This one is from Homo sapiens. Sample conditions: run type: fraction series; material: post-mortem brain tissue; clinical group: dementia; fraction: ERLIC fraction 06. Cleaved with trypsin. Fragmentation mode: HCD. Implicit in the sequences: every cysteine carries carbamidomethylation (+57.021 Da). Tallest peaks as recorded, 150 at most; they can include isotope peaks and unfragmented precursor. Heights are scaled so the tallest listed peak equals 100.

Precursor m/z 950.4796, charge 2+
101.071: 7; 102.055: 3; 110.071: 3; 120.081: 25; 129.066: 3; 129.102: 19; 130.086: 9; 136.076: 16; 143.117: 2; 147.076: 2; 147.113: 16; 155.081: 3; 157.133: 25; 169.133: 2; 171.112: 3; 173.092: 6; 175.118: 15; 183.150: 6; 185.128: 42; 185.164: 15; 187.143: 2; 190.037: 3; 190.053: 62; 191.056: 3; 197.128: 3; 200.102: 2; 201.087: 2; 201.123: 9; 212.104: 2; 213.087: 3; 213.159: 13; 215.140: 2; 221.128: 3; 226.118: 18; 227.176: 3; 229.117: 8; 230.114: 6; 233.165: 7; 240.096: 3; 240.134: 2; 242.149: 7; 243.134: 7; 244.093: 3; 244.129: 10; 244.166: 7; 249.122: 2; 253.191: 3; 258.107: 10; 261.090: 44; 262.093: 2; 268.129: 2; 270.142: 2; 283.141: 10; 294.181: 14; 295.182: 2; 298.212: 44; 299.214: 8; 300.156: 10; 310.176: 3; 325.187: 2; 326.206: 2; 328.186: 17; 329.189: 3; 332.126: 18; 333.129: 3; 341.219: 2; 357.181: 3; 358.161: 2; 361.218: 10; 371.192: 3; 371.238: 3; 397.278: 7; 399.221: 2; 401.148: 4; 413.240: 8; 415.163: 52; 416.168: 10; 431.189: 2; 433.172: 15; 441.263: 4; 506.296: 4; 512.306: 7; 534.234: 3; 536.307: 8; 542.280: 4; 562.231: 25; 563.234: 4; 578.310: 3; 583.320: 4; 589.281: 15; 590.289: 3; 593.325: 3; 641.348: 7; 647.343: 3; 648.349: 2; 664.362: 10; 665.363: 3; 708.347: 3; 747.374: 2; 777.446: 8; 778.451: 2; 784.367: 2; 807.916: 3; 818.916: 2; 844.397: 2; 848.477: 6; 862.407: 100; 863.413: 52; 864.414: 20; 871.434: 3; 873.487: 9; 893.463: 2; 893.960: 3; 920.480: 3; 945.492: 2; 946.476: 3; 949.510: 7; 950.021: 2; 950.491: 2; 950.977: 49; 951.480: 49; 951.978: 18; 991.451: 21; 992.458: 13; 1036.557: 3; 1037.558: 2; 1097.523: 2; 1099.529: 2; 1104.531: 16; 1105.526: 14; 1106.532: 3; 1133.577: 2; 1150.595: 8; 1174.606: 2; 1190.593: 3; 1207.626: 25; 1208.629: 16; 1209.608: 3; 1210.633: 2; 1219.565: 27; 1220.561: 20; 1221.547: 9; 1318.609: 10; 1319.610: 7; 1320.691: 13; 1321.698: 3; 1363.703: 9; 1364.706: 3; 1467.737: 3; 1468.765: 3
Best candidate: [Acetyl]-M[Oxidation]AATFIGNSTAIQELFK (prob. 99%)
Modifications: acetylation on the N-terminus and oxidation on M1
Monoisotopic mass: 1898.9448 Da
Error: -0.1 ppm
Matched intensity: 37%
Cleavages seen: 14 of 16
Order not shown by the fragments: S9-T10, E14-L15
Fragment matches: b1 at 190.053; b4-H2O at 415.163; b2 at 261.090; b12-NH3 at 1219.565; y11 at 1207.626; b5-H2O at 562.231; Imm-F at 120.081; b12-NH3 M+1 at 1220.561; y1-H2O at 129.102; b3 at 332.126; AAT-H2O internal at 226.118; y1 at 147.113; y11 M+1 at 1208.629; b4 at 433.172; y2 at 294.181; y12 at 1320.691; b4-H2O M+1 at 416.168; AAT internal at 244.129; y5 at 664.362; y1-NH3 at 130.086; y10 at 1150.595; y6 at 777.446; y4 at 536.307; Imm-Q at 101.071; y7 at 848.477; b5-H2O M+1 at 563.234; y11-NH3 at 1190.593; y5-NH3 at 647.343; y12 M+1 at 1321.698; b3 M+1 at 333.129; y5 M+1 at 665.363; IQE internal at 371.192; y9 at 1036.557; Imm-E at 102.055; b1 M+1 at 191.056; y2 M+1 at 295.182; y10-NH3 at 1133.577; b3-CH4SO at 268.129; y5-NH3 M+1 at 648.349; y9 M+1 at 1037.558; b2 M+1 at 262.093; y6 M+1 at 778.451